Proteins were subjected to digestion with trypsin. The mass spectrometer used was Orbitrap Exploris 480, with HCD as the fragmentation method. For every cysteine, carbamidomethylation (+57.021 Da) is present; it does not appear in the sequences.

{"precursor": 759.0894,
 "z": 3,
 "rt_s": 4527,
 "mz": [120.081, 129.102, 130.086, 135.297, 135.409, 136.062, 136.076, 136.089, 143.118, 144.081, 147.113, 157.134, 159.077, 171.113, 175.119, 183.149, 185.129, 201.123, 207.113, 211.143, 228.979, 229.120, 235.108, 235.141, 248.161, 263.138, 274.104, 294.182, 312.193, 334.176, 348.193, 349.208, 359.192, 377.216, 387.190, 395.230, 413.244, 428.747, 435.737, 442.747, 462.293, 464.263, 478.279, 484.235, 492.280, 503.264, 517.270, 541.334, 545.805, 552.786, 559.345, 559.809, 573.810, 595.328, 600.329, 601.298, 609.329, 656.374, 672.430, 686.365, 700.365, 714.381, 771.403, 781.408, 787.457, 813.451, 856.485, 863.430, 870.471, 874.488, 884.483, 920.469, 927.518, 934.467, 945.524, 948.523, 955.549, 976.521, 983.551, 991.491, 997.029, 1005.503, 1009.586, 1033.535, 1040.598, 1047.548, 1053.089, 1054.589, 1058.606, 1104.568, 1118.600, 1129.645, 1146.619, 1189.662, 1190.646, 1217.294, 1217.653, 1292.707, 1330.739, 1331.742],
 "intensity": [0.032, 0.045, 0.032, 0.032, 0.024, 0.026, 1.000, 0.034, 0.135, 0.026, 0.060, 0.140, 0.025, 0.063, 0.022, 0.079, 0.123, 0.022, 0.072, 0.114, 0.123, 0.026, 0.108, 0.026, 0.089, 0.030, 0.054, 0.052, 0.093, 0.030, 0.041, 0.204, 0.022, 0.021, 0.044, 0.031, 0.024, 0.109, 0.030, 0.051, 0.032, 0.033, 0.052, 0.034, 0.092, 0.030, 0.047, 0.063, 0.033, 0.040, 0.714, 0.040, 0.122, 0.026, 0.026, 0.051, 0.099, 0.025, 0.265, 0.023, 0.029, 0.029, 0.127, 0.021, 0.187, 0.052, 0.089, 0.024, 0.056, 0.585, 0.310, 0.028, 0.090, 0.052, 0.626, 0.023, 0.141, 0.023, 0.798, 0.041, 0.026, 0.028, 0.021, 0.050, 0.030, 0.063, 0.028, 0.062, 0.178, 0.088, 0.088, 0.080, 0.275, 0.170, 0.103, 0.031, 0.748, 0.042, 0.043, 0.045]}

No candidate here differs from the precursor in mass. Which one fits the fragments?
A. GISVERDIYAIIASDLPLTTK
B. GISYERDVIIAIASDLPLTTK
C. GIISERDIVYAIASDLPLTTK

C, peptide GIISERDIVYAIASDLPLTTK.

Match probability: 0.99
Peak assignments:
y1-H2O: 129.10
y1-NH3: 130.09
Y immonium: 136.08
a2: 143.12
y1: 147.11
internal AI-CO: 157.13
internal AS: 159.08
b2: 171.11
internal LP-CO: 183.15
internal AI: 185.13
internal IS: 201.12
internal YA-CO: 207.11
internal LP: 211.14
internal DI: 229.12
internal YA: 235.11
y2: 248.16
internal VY: 263.14
internal ASD: 274.10
internal PLT-H2O: 294.18
internal PLT: 312.19
internal VYA: 334.18
internal YAI: 348.19
y3: 349.21
internal IASD: 387.19
y8-H2O^2: 428.75
b8^2: 442.75
y4: 462.29
y9-H2O^2: 464.26
b9^2: 492.28
y5-H2O: 541.33
y5: 559.35
b10^2: 573.81
b11-H2O^2: 600.33
b11^2: 609.33
b6: 656.37
y6: 672.43
b7: 771.40
y7: 787.46
y8-H2O: 856.49
y8: 874.49
b8: 884.48
y9-H2O: 927.52
y9: 945.52
b9: 983.55
y10-H2O: 1040.60
y19^2: 1053.09
y10: 1058.61
y11: 1129.65
b10: 1146.62
a11: 1189.66
b11: 1217.65
y12: 1292.71
b12: 1330.74
b12 M+1: 1331.74